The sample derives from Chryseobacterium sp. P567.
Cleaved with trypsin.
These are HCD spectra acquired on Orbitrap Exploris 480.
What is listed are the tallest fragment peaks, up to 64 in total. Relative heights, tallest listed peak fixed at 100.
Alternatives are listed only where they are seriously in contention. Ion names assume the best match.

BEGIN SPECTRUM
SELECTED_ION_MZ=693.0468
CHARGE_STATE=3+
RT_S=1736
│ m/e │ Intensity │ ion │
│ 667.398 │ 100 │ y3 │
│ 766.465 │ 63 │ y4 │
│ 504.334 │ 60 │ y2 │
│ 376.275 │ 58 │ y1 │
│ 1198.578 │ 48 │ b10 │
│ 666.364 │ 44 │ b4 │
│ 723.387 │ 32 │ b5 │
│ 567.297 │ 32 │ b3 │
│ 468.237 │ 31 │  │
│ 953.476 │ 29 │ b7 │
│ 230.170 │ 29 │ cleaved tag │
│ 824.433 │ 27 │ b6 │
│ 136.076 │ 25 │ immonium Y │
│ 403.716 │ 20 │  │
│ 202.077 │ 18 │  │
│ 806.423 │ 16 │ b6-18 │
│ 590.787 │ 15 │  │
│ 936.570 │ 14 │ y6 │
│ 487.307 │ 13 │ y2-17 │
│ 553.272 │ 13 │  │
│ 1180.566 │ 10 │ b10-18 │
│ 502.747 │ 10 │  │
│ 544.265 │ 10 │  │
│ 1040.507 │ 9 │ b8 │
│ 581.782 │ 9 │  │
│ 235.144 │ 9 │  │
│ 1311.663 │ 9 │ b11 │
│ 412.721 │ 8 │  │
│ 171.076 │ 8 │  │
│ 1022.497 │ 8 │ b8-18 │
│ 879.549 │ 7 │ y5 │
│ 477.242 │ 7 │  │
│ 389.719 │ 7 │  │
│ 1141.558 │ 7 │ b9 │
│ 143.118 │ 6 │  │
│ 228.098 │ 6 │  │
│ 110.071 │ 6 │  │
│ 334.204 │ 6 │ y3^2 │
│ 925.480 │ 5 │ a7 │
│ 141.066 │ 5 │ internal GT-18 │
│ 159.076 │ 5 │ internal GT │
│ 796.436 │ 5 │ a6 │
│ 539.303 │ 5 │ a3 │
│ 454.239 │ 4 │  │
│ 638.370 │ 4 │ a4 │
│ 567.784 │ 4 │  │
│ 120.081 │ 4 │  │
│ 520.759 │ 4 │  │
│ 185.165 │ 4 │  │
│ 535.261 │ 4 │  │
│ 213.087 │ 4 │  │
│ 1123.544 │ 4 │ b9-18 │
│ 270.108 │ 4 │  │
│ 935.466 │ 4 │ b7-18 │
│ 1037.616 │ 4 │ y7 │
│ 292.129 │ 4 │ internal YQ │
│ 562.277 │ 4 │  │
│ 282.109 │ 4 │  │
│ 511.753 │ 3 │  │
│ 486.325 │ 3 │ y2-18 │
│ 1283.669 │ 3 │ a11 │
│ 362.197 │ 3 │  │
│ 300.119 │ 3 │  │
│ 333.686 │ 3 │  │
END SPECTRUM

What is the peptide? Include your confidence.
(+229.16)-SSYVGTESTGIVYQK(+229.16) (99%)

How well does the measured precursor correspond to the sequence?
Calculated m/z: 693.0454; error: +2.0 ppm.

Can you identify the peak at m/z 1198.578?
That's b10 at m/z 1198.578, in other words the first 10 residues (SSYVGTESTG), charge 1+.

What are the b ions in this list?
b3, b4, b5, b6, b7, b8, b9, b10 and b11.